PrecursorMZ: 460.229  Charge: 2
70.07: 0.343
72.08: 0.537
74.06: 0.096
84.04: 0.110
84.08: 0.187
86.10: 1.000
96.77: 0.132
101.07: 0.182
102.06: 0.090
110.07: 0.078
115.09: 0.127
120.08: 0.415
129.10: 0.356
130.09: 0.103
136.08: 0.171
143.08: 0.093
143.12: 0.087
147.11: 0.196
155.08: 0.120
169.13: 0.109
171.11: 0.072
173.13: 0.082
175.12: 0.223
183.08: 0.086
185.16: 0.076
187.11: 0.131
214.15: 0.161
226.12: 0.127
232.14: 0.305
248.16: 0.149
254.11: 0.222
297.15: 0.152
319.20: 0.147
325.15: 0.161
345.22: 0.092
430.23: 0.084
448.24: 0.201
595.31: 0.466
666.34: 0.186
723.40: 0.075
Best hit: [Gln->pyro-Glu]-QAAAFEATK (confidence 0.99)
Modifications: cyclisation to pyroglutamate on the N-terminus | Chemical formula: C41H62N10O14 | Calculated monoisotopic mass: 918.4447 Da | Share of listed intensity explained: 50% | Backbone bonds with an ion: 7 of 8 | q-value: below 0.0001 | Observed mass: 918.443 Da | Order not shown by the fragments: Q1-A2
Peak identities: y5 595.31, Imm-F 120.08, y1-18 129.10, b3 254.11, y4 448.24, y1 147.11, Imm-K-17 84.08, y6 666.34, Imm-Q 101.07, b4 325.15, a4 297.15, y2 248.16, y3 319.20, a3 226.12, a2 155.08, a1 84.04, y1-17 130.09, Imm-T 74.06, Imm-E 102.06, b2 183.08, y4-18 430.23

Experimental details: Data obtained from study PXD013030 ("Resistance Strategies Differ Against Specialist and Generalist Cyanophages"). Sample details: organism: Synechococcus; treatment: cyanophage infection. The protein sample was treated with trypsin for digestion. Instrument used: Q Exactive. Fragmentation used: HCD.